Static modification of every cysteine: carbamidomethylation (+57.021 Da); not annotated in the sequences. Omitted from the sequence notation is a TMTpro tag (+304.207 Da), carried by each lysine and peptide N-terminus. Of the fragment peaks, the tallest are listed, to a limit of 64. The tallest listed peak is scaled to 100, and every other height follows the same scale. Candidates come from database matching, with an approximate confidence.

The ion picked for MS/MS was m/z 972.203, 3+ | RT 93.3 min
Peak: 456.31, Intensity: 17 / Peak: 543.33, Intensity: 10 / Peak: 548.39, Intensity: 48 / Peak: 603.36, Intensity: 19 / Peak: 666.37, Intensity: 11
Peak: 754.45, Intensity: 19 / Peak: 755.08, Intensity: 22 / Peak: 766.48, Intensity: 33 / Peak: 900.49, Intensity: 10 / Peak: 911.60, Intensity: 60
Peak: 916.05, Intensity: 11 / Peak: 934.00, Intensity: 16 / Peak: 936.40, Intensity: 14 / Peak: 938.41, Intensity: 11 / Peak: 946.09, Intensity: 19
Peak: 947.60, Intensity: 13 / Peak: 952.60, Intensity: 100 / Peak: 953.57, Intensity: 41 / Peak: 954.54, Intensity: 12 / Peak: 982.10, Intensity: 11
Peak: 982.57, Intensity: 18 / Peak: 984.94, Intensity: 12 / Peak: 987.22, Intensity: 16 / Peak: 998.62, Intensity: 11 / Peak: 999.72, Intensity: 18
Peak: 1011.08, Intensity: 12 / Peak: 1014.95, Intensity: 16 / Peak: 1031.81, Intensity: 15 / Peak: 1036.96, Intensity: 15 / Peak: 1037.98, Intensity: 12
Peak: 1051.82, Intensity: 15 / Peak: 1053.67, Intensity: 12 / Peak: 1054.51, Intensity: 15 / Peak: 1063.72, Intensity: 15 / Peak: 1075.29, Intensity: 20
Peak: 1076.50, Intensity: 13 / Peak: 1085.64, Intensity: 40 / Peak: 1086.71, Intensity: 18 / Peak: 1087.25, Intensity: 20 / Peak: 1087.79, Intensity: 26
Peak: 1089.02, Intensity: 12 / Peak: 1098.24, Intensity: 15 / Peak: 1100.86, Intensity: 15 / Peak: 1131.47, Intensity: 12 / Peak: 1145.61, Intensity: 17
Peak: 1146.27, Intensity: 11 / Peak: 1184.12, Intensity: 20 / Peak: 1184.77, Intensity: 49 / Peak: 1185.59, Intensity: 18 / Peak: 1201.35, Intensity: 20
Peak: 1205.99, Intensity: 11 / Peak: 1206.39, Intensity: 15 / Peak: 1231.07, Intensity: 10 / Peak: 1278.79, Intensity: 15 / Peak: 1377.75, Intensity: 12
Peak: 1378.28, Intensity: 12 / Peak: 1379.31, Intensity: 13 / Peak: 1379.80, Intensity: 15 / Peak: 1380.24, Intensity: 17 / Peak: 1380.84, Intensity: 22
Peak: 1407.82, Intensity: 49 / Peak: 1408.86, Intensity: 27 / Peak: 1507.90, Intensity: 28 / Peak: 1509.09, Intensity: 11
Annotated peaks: 456.31 is y5^2+, 543.33 is y7^2+, 548.39 is y2, 603.36 is b3, 754.45 is y11^2+, 766.48 is b4, 911.60 is y5, 952.60 is b5, 953.57 is b5 13C, 982.10 is y16^2+, 998.62 is y6, 1075.29 is y17^2+, 1085.64 is y7, 1086.71 is y7 13C, 1184.12 is b19^2+, 1184.77 is y8, 1185.59 is y8 13C, 1278.79 is b9, 1407.82 is b10, 1408.86 is b10 13C, 1507.90 is y11, 1509.09 is y11 13C
Interpretation: ANLYWPGTAEPLLVSSPEHPK
Estimated confidence: almost certain, 99%
Chemical formula: C123[13C]14H210N28[15N]4O37; Calculated mass: 2913.5886 Da; Explained intensity: 52%; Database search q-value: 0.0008; Order not shown by the fragments: A1-L3, P6-A9, P11-L13, P17-H19, P20-K21

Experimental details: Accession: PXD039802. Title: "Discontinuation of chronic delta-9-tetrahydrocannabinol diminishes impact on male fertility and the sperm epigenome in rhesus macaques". The sample was prepared from Macaca mulatta. Adult male rhesus macaques consumed daily THC edibles with stepwise dose increases, then stopped THC; each animal served as its own control. Seminal fluid was sampled before THC, at moderate and heavy THC doses, and after discontinuation, and compared by TMT quantitative proteomics. Conditions of this sample: run type: fraction series; material: seminal fluid; mixed conditions: pre-THC, moderate THC, heavy THC and post-discontinuation samples plus pooled reference. Cleavage enzyme: trypsin. Spectra from Orbitrap Fusion. Fragment m/z values are accurate only to about 0.5.